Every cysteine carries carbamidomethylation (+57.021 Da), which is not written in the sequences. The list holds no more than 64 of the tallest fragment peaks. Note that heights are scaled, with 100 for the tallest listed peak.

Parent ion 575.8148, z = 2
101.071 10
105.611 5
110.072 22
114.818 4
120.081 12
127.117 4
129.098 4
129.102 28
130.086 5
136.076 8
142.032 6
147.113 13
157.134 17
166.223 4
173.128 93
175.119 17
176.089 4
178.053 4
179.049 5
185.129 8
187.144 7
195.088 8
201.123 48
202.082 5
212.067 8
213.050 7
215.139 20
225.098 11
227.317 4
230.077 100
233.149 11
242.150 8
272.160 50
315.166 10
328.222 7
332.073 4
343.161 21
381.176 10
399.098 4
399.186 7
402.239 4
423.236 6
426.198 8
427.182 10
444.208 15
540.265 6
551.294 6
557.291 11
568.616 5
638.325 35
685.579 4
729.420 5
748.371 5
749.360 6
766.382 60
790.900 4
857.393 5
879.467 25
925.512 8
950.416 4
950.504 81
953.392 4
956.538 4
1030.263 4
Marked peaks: 175.119 -> y1 +R; 423.236 -> y3 +FT; 551.294 -> y4 +Q; 638.325 -> y5 +S; 766.382 -> y6 +Q; 879.467 -> y7 +I; 950.504 -> y8 +A; 201.123 -> b2 +SI; 272.160 -> b3 +A; 748.371 -> y6-H2O; 749.360 -> y6-NH3; 173.128 -> a2; 157.134 -> int IA-CO; 185.129 -> int IA; 242.150 -> int IQ; 101.071 -> immonium Q; 120.081 -> immonium F
Possible sequences:
  SIAIQSQFTR, 0.99
Calculated monoisotopic mass: 1149.6142 Da
Bonds covered: 7 of 9
Neutral mass: 1149.615 Da
Order not shown by the fragments: S1-I2, F8-T9

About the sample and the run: Source organism: Sus scrofa domesticus. The sample: material: cerebellar synaptosome AMPA receptor complexes; treatment: GluA4 nanobody (Nb74) pull-down. Digestion protease: trypsin. Fragment spectra were generated by HCD and measured on Q Exactive Plus.